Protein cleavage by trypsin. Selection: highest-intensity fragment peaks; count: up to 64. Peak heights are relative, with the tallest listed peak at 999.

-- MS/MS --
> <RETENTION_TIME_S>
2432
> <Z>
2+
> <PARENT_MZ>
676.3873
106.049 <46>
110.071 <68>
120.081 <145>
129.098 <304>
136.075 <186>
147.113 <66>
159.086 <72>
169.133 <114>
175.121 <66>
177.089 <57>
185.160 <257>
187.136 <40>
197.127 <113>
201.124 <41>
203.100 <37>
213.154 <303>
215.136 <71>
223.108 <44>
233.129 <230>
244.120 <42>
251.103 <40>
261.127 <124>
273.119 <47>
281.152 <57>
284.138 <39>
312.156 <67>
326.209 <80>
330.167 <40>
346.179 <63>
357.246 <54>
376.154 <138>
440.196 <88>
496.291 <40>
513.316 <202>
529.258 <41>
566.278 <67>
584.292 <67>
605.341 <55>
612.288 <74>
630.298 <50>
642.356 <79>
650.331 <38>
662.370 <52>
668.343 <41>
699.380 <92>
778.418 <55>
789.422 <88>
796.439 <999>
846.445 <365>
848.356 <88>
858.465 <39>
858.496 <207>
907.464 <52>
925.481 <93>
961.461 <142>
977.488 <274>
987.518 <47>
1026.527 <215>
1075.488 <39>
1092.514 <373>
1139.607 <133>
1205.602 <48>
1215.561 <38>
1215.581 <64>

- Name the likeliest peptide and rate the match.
  VLLTEPPMNPIK
Probability correct: 99%

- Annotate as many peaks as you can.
  y1 147.113, y3 357.246, internal-PPMN 440.196, internal-PPMNPI 650.331, y6 699.380, y7 796.439, y8-H2O 907.464, y8 925.481, y9 1026.527, y10 1139.607

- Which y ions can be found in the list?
  y1, y3, y6, y7, y8, y9 and y10.

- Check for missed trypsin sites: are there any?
  No, none.

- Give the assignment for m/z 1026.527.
  m/z 1026.527 = y9; the last 9 residues (TEPPMNPIK), charge 1+.

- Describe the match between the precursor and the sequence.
  Referenced to the computed m/z of 676.3863, the error is +1.4 ppm.